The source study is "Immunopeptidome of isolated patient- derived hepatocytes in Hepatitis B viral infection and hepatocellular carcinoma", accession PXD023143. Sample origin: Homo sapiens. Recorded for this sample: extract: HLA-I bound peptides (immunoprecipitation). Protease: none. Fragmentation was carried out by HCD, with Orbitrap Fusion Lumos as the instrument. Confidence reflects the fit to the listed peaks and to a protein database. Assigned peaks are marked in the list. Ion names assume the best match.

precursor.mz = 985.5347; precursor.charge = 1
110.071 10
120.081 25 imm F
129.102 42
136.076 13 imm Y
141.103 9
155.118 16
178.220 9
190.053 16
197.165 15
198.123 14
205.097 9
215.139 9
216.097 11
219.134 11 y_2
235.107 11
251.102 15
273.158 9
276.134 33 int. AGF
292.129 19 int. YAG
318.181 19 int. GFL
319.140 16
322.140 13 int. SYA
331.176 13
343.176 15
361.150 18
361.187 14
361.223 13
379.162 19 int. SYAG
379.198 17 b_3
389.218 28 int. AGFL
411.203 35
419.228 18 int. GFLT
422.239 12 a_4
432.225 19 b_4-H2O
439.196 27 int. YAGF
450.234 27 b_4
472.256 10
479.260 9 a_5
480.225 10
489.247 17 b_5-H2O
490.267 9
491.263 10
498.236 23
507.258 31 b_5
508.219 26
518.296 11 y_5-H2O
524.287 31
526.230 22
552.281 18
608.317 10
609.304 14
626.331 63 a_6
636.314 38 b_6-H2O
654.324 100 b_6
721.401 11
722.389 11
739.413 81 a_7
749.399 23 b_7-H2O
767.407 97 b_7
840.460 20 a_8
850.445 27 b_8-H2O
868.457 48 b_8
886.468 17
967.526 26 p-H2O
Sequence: KSYAGFLTV
Reliability: almost certain, 99%
Runners-up: nothing close
Modifications: none
Precursor error: -0.6 ppm
Share of listed intensity explained: 62%
Backbone bonds with an ion: 6 of 8
Species: Homo sapiens
Neutral mass: 984.527 Da
Order not fixed by the main ion series: K1-Y3